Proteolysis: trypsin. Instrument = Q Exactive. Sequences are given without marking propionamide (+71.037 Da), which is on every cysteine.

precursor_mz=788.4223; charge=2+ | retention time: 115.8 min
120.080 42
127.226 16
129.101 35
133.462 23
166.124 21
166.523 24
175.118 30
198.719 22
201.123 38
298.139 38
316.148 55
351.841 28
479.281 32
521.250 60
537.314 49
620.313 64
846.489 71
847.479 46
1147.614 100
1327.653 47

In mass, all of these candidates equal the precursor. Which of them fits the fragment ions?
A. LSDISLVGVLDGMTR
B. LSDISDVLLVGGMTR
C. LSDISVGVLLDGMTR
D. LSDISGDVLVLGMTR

B, i.e. LSDISDVLLVGGMTR.

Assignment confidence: very high
Assigned peaks: 175.118 -> y1; 201.123 -> b2; 298.139 -> b3-18; 316.148 -> b3; 521.250 -> y5; 620.313 -> y6; 846.489 -> y8; 1147.614 -> y11